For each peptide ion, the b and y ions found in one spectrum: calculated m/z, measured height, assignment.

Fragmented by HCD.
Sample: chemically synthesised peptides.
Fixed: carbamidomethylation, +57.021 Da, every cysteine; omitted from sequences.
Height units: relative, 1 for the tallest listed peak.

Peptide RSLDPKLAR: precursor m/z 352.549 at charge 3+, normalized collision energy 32
[175.12, 0.404] y1|[244.14, 0.058] b2|[244.17, 0.034] y4^2|[246.16, 0.137] y2|[292.70, 0.318] y5^2|[357.22, 0.137] b3|[359.24, 0.829] y3|[472.25, 1.000] b4|
[487.34, 0.897] y4|[584.39, 0.014] y5

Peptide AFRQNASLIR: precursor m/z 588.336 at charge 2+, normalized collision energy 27
[175.12, 1.000] y1|[219.11, 0.131] b2|[288.20, 0.106] y2|[375.21, 0.254] b3|[444.74, 0.090] b8^2|[479.28, 0.126] y8^2|[488.32, 0.110] y4|[552.82, 0.076] y9^2|
[559.36, 0.111] y5|[673.40, 0.136] y6|[775.38, 0.123] b7|[801.46, 0.345] y7|[888.47, 0.373] b8|[1001.55, 0.601] b9

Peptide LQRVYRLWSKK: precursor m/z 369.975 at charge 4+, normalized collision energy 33
[147.11, 1.000] y1|[275.21, 0.110] y2|[362.24, 0.149] y3|[398.25, 0.036] b3|[408.75, 0.188] b6^2|[409.26, 0.148] y6^2|[412.58, 0.197] y9^3|[444.26, 0.167] b10^3|
[455.27, 0.692] y10^3|[490.79, 0.168] y7^2|[540.32, 0.122] y8^2|[548.32, 0.145] y4|[558.33, 0.061] b8^2|[601.84, 0.339] b9^2|[665.89, 0.039] b10^2

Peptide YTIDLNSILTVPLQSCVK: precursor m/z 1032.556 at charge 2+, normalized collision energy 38
[147.11, 0.041] y1|[265.12, 0.226] b2|[406.21, 0.127] y3|[493.23, 0.413] b4|[493.24, 0.413] y4|[621.30, 0.123] y5|[831.44, 1.000] y7|[930.51, 0.125] y8|
[1031.56, 0.112] y9|[1033.56, 0.096] b9|[1144.64, 0.095] y10